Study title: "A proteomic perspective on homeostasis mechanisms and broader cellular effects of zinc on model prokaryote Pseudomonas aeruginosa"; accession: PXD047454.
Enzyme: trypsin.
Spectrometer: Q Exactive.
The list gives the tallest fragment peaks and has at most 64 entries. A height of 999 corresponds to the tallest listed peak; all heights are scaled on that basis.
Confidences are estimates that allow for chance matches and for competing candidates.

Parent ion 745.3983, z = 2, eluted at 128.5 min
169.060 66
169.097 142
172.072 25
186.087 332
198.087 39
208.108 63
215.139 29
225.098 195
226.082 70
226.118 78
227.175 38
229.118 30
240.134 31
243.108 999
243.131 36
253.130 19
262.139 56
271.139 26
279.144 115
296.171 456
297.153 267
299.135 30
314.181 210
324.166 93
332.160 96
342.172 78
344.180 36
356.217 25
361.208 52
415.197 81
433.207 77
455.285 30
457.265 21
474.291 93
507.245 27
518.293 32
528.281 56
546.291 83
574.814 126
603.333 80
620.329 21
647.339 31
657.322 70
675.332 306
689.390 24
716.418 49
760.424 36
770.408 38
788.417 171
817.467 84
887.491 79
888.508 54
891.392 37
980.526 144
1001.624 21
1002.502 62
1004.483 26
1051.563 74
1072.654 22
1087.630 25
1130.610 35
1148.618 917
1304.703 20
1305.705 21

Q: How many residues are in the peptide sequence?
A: It contains 14 residues.

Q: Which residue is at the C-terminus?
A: Lysine, symbol K.

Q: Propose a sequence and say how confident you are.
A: ANGVPAYTLEIVDK
Certainty: very strong, 99%
Other contenders: none

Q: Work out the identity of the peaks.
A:
169.060: b2-NH3
169.097: PA internal
172.072: NG internal
186.087: b2
215.139: TL internal
225.098: b3-H2O
226.082: b3-NH3
243.108: b3
262.139: y2
271.139: NGV internal
314.181: a4
324.166: b4-H2O
332.160: PAY internal
342.172: b4
344.180: y3-NH3
356.217: LEI internal
361.208: y3
433.207: PAYT internal
455.285: LEIV internal
457.265: y4-NH3
474.291: y4
507.245: YTLE internal
546.291: PAYTL internal
574.814: y10^2
603.333: y5
675.332: PAYTLE internal
716.418: y6
817.467: y7
980.526: y8
1051.563: y9
1130.610: y10-H2O
1148.618: y10
1304.703: y12
1305.705: y12+i

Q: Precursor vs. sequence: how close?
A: The theoretical value, m/z 745.3985, yields a relative error of -0.2 ppm.

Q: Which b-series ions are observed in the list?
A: b2, b3 and b4.

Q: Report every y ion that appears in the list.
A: y2, y3, y4, y5, y6, y7, y8, y9, y10 and y12.